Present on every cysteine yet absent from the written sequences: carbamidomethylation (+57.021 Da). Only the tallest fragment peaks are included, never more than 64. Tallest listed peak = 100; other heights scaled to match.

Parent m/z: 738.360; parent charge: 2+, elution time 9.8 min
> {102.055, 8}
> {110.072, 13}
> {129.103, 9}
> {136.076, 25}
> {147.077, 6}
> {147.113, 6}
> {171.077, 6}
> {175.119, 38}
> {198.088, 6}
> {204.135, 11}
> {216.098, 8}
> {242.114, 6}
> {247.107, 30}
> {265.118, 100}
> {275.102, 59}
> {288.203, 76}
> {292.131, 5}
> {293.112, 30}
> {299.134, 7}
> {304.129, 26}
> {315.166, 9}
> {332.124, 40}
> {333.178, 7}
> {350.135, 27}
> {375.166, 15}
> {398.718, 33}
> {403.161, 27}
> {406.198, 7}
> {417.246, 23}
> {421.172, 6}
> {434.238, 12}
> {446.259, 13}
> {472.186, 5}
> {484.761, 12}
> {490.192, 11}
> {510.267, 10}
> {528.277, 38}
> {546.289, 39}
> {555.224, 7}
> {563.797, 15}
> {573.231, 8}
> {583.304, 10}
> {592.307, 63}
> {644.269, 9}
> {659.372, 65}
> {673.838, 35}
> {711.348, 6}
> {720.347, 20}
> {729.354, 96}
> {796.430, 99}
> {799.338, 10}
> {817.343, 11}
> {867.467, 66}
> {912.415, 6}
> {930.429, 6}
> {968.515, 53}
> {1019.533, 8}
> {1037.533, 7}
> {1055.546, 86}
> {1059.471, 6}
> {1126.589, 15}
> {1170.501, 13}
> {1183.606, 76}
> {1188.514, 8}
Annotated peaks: {"102.055": "a1", "110.072": "imm H", "136.076": "imm Y", "175.119": "y1", "198.088": "int. GAS-H2O", "216.098": "int. GAS", "265.118": "a2", "275.102": "b2-H2O", "288.203": "y2", "292.131": "int. YGA", "293.112": "b2", "332.124": "b3-H2O", "350.135": "b3", "398.718": "y6++", "403.161": "b4-H2O", "417.246": "y3", "421.172": "b4", "434.238": "y7++", "484.761": "y8++", "490.192": "b5-H2O", "528.277": "y9++", "546.289": "y4", "563.797": "y10++", "583.304": "y11-H2O++", "592.307": "y11++", "659.372": "y5", "673.838": "y12++", "729.354": "precursor-H2O++", "796.430": "y6", "799.338": "b8-H2O", "817.343": "b8", "867.467": "y7", "912.415": "b9-H2O", "930.429": "b9", "968.515": "y8", "1037.533": "y9-H2O", "1055.546": "y9", "1059.471": "b10", "1126.589": "y10", "1170.501": "b11-H2O", "1183.606": "y11", "1188.514": "b11"}
First choice: EYGASTAHLEELR
Confidence: 0.99
PTMs: none
Molecular formula: C63H98N18O23
Monoisotopic mass: 1474.7052 Da
Matched intensity: 86%
Bond coverage: 12 of 12
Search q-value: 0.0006
From protein: ATP synthase F(1) complex catalytic subunit beta, mitochondrial (atp5f1b, Q55CS9)
Protein's organism: Dictyostelium discoideum
Measured neutral mass: 1474.705 Da
Order taken from the database: none

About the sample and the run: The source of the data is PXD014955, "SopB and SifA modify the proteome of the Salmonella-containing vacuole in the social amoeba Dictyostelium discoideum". The study's record names Dictyostelium discoideum and Salmonella enterica subsp. enterica serovar Typhimurium str. 14028S. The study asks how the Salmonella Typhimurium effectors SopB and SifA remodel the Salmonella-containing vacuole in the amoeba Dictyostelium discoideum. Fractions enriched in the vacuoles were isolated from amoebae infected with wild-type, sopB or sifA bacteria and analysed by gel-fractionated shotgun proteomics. The sample: fraction: gel slice 4. Peptides were generated by digestion with trypsin. Mass spectrometer Q Exactive, fragmentation HCD.